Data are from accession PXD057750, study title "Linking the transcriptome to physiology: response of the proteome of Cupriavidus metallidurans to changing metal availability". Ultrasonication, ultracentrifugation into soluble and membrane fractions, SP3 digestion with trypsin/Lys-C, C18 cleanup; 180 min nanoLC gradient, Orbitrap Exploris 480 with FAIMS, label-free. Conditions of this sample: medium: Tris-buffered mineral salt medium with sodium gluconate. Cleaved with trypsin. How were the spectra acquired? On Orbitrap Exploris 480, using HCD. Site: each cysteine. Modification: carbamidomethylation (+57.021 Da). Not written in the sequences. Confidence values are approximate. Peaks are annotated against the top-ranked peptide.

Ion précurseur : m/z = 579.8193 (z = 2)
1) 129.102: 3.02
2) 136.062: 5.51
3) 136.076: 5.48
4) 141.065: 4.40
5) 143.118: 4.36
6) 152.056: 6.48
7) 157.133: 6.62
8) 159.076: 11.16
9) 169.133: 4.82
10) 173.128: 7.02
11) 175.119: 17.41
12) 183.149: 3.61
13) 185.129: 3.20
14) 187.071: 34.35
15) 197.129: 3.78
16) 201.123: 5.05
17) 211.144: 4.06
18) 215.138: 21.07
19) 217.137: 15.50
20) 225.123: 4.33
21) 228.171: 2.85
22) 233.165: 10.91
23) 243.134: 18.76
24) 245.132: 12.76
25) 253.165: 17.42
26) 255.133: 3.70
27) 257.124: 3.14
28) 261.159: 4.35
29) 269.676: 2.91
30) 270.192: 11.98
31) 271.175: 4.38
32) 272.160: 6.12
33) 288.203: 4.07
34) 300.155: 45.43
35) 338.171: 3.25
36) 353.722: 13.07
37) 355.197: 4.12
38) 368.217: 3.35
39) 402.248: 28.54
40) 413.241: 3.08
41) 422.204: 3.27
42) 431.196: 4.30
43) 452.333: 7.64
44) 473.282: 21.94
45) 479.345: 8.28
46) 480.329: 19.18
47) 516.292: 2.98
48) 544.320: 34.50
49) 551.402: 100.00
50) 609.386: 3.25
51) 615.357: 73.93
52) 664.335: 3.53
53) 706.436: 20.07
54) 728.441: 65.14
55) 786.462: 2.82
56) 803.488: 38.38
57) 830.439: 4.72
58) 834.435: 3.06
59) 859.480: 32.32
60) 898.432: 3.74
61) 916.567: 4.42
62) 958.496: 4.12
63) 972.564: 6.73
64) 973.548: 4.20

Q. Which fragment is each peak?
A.
  175.12 y1 +R
  288.20 y2 +I
  473.28 y4 +GQ
  544.32 y5 +A
  615.36 y6 +A
  728.44 y7 +L
  859.48 y8 +M
  972.56 y9 +L
  187.07 b2 +GE
  300.16 b3 +L
  431.20 b4 +M
  270.19 y2-18
  271.18 y2-17
  159.08 a2
  272.16 a3
  157.13 internal-LA-28
  185.13 internal-LA
  215.14 internal-EL-28
  217.14 internal-LM-28
  225.12 internal-EL-18
  243.13 internal-EL
  245.13 internal-LM
  257.12 internal-AGQ

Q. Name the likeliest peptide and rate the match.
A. GELMLAAGQIR
Estimated confidence: 99%

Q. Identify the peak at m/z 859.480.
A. You are looking at y8 at m/z 859.480, which corresponds to the last 8 residues (MLAAGQIR), charge 1+.

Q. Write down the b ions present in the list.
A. b2, b3 and b4.

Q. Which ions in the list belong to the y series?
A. y1, y2, y4, y5, y6, y7, y8 and y9.